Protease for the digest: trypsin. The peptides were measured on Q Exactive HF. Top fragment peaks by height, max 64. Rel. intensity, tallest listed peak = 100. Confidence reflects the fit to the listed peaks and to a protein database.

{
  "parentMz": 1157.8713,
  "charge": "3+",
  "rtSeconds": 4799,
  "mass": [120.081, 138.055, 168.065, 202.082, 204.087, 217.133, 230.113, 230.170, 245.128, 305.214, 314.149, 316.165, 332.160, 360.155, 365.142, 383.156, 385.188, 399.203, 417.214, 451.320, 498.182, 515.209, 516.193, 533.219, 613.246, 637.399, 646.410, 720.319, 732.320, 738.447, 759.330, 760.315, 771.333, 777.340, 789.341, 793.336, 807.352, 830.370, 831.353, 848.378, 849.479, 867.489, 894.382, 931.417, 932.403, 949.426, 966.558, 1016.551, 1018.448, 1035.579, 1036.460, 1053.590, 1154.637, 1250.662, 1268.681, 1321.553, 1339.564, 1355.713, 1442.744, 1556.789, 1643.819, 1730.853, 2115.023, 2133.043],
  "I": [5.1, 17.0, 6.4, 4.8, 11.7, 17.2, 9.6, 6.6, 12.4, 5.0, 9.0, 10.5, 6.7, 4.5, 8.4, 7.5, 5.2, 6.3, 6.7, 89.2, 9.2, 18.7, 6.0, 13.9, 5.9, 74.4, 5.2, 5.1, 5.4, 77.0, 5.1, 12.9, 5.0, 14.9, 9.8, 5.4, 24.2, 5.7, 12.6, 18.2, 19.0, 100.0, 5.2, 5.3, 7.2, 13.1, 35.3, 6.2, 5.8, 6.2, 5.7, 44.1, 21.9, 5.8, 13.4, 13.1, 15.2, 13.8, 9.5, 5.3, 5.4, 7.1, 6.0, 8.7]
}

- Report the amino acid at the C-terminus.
  K (lysine).

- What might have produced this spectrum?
  QTSTDPFATSSTDPFSASSNSSNTSVETWK[TMTpro] [secure, 99%]

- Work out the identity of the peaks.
  120.081 → imm(F)
202.082 → int. SN
217.133 → int. PF-28
230.113 → b2
245.128 → int. PF
305.214 → whole tag
314.149 → int. PFS-18
316.165 → int. PFA
332.160 → int. PFS
360.155 → int. DPF
417.214 → int. PFAT
451.320 → y1
515.209 → b5-18
516.193 → b5-17
533.219 → b5
613.246 → b6-17
637.399 → y2
738.447 → y3
759.330 → b7-18
760.315 → b7-17
777.340 → b7
830.370 → b8-18
831.353 → b8-17
848.378 → b8
849.479 → y4-18
867.489 → y4
931.417 → b9-18
932.403 → b9-17
949.426 → b9
966.558 → y5
1018.448 → b10-18
1035.579 → y6-18
1036.460 → b10
1053.590 → y6
1154.637 → y7
1250.662 → y8-18
1268.681 → y8
1321.553 → b13-18
1339.564 → b13
1355.713 → y9
1442.744 → y10
1556.789 → y11
1643.819 → y12
1730.853 → y13
2115.023 → y17-18
2133.043 → y17

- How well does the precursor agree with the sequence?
  m/z (calc) = 1157.8714; error = 0.0 ppm.